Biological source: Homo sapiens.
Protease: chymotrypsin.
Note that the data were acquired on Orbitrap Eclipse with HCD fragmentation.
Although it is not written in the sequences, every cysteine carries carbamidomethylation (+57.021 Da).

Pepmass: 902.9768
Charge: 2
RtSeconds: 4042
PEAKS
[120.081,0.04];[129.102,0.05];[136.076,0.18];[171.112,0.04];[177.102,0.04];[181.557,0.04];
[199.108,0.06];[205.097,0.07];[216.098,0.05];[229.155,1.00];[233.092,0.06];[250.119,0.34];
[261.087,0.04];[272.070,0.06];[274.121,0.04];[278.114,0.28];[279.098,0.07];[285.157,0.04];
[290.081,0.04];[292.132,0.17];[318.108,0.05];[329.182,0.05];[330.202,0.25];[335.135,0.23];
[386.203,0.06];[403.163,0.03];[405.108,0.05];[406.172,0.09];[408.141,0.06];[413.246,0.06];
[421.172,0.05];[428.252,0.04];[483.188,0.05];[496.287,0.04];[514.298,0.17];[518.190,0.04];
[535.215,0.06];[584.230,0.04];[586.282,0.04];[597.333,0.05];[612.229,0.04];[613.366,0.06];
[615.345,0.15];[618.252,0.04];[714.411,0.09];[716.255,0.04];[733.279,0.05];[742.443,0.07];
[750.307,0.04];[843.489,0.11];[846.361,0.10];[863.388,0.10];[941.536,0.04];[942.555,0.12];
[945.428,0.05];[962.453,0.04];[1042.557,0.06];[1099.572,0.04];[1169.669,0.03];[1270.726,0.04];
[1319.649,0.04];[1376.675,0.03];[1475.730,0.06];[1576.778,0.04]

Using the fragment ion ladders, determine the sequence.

Charge 2+ and m/z 902.9768 put the neutral mass of the precursor at 1803.939 Da.

y ladder from the C-terminus, baseline water + proton = 19.018:
y2 229.155: +210.137 = possibly L/I + P (order not shown)
y3 330.202: +101.047 = T
y? 742.443: +412.241 = an open gap
y? 843.489: +101.046 = T
y? 942.555: +99.066 = V
y? 1169.669: +227.114 = possibly L/I + N, or Q + V (order not shown)
y? 1270.726: +101.057 = T
From the final y ion to the whole peptide (MH+): 534.22 = an open gap

Series: b; read from: N-terminus; start: a proton (1.007):
b2 278.114: +277.107 = possibly N + Y (order not shown)
b3 335.135: +57.021 = G
b4 406.172: +71.037 = A
b5 535.215: +129.043 = E
b7 750.307: +215.092 = possibly N + T, or Q + S (order not shown)
b8 863.388: +113.081 = L/I
b9 962.453: +99.065 = V
b? 1319.649: +357.196 = an open gap
b? 1376.675: +57.026 = G
b? 1475.730: +99.055 = V
b? 1576.778: +101.048 = T
Difference between MH+ less water and the last b ion: 210.16 = an open gap

From b 750.307, y 1169.669 and the neutral mass: 114.02 = N
From b 1319.649, y 742.443 and the neutral mass: 256.14 = possibly K + Q (order not shown)

That gives [277.107]GAETNLVT[256.14]GVT[210.137]; these steps do not settle the rest. I and L are not distinguished.

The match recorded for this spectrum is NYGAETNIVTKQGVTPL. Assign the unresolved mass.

The gap of 277.107 is NY, calculated 277.106.
The gap of 256.14 is KQ, calculated 256.154.
The gap of 210.137 is PL, calculated 210.137.
Its calculated mass is 1803.937 Da, and the precursor gives 1803.939.

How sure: confident, 99%
Peaks accounted for:
- 229.16: y2
- 330.20: y3
- 742.44: y7
- 843.49: y8
- 942.56: y9
- 1169.67: y11
- 1270.73: y12
- 278.11: b2
- 335.14: b3
- 406.17: b4
- 535.22: b5
- 750.31: b7
- 863.39: b8
- 962.45: b9
- 1319.65: b12
- 1376.68: b13
- 1475.73: b14
- 1576.78: b15
- 597.33: y6-NH3
- 413.25: y8-H2O^2
- 261.09: b2-NH3
- 318.11: b3-NH3
- 518.19: b5-NH3
- 618.25: b6-H2O
- 733.28: b7-NH3
- 846.36: b8-NH3
- 945.43: b9-NH3
- 250.12: a2
- 171.11: internal-TP-CO
- 199.11: internal-TP
- 216.10: internal-TN
- 285.16: internal-QGV
- 329.18: internal-TNI
- 386.20: internal-QGVT
- 421.17: internal-YGAE
- 428.25: internal-TNIV
- 136.08: imm Y